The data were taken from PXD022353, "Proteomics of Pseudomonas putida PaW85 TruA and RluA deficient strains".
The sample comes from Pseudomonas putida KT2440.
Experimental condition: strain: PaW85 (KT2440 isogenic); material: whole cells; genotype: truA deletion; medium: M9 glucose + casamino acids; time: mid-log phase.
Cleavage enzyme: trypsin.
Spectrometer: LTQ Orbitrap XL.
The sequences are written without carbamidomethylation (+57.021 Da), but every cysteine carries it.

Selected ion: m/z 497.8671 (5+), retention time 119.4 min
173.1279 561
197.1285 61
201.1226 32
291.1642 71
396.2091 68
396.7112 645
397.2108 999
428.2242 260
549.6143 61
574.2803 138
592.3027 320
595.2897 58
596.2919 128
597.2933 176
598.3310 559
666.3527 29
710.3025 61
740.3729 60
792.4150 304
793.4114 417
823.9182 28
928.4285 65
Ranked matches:
1. ARAELGLGASDLFKKPEQPADSGK, probability 90%
Modifications: none | Formula: C108H177N31O36 | Monoisotopic mass: 2484.2973 Da | Intensity explained: 30% | Protein: Aconitate hydratase B (acnB, Q88KF1) | Location: 357-380 | Taxon: Pseudomonas putida | Neutral mass: 2484.299 Da | Residues whose order the peaks leave open: A1-E4, L5-G6, G8-A9, S10-L12, F13-K15, P16-Q18, P19-D21, S22-K24
Fragment matches: y3 at 291.1642, b4 at 428.2242, y15^3 at 549.6143, y6 at 574.2803, y17^3 at 592.3027, b6 at 598.3310, y12^2 at 666.3527, y15^2 at 823.9182, y9 at 928.4285